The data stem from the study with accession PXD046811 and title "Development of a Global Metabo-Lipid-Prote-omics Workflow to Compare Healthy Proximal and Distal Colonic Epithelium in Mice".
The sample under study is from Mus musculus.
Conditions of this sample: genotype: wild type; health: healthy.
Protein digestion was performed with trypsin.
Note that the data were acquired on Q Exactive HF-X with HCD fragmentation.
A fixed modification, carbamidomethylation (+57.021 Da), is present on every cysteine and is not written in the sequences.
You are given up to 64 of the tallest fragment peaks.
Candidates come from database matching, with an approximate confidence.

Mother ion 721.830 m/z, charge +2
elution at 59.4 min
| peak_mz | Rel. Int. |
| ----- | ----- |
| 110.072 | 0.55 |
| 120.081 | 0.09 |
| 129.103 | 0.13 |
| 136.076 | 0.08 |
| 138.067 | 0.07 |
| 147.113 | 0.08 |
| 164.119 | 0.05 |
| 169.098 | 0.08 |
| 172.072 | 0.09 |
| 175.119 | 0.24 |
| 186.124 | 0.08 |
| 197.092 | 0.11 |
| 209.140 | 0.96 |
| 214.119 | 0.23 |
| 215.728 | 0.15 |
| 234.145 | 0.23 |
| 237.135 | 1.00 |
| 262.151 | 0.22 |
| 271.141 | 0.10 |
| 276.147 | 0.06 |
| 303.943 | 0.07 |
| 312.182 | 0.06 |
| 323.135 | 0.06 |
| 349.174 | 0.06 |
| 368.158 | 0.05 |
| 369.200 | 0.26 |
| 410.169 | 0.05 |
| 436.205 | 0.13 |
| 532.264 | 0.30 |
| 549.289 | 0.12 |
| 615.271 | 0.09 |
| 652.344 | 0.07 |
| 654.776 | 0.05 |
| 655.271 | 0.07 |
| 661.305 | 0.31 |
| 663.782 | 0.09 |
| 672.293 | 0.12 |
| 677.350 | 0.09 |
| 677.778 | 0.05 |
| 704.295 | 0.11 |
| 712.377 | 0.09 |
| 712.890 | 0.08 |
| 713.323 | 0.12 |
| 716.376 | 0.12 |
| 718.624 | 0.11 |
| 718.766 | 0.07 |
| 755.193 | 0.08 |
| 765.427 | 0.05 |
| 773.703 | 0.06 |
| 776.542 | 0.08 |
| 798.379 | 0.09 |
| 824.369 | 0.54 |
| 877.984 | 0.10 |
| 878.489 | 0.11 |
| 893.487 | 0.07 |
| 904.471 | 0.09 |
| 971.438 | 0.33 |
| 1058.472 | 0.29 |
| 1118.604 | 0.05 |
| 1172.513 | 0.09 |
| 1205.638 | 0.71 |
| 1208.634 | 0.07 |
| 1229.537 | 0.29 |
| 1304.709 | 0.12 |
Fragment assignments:
| m/z | ion |
|---|---|
| 175.119 | y1 |
| 312.182 | y2 |
| 369.200 | y3 |
| 532.264 | y4 |
| 661.305 | y5 |
| 824.369 | y6 |
| 971.438 | y7 |
| 1058.472 | y8 |
| 1172.513 | y9 |
| 1229.537 | y10 |
| 615.271 | y10^2 |
| 672.293 | y11^2 |
| 214.119 | b2 |
| 271.141 | b3 |
| 663.782 | y11-NH3^2 |
| 197.092 | b2-NH3 |
| 368.158 | b4-NH3 |
| 186.124 | a2 |
| 172.072 | int(NG) |
| 110.072 | immonium H |
| 120.081 | immonium F |
| 136.076 | immonium Y |
ID: VNGNSFYEYGHR
Chance of being right: 99%
Alternative assignments: none found
Mods: none | Elemental formula: C64H87N19O20 | Monoisotopic mass: 1441.6375 Da | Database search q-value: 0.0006 | Protein: Galectin-4 (Lgals4, Q8K419) | Observed mass: 1441.645 Da | Termini: one end was not made by the enzyme | Order not fixed by the main ion series: none